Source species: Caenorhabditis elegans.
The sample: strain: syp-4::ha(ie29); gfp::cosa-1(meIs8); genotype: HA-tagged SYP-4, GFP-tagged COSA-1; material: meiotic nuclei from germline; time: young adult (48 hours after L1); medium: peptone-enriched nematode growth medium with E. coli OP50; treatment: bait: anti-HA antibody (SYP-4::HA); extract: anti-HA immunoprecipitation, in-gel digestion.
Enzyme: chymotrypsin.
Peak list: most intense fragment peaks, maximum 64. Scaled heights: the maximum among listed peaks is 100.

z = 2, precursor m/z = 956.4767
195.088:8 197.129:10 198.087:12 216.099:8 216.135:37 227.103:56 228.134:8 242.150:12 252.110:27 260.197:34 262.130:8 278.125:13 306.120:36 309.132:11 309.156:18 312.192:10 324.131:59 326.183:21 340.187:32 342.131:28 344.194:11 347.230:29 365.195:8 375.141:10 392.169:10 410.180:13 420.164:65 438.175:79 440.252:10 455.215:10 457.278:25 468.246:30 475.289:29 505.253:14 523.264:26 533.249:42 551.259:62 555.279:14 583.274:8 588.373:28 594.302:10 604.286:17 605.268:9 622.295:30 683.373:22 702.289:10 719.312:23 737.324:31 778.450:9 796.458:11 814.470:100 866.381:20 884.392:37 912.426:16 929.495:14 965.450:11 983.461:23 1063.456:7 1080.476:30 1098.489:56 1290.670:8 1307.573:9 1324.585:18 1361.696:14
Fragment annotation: internal-GH (195.09); internal-QS-H2O (198.09); internal-QS (216.10); internal-SK (216.14); internal-PE (227.10); internal-NL (228.13); internal-IQ (242.15); internal-HN (252.11); y2 (260.20); b3-H2O (306.12); internal-GHN (309.13); b3 (324.13); internal-QSK-H2O (326.18); internal-PEI (340.19); internal-DPE (342.13); internal-QSK (344.19); y3 (347.23); internal-HNL (365.20); a4 (410.18); b4-H2O (420.16); b4 (438.18); internal-DPEI (455.22); y4-H2O (457.28); internal-PEIQ (468.25); y4 (475.29); a5 (523.26); b5-H2O (533.25); b5 (551.26); internal-PEIQS (555.28); y5 (588.37); a6 (594.30); b6-H2O (604.29); b6-NH3 (605.27); b6 (622.30); internal-PEIQSK (683.37); b7-H2O (719.31); b7 (737.32); y7-H2O (796.46); y7 (814.47); b8-H2O (866.38); b8 (884.39); y8 (929.50); b9-H2O (965.45); b9 (983.46); b10-H2O (1080.48); b10 (1098.49); y11 (1290.67); b12 (1324.59); y12 (1361.70)
Candidate: EGHNLADFVDPEIQSKL
Assignment confidence: 0.99
Elemental formula: C84H130N22O29 | Matched intensity: 89% | Cleavages seen: 12 of 16 | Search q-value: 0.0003 | From protein: Nucleolar GTP-binding protein 1 (nog-1, O44411) | Organism: Caenorhabditis elegans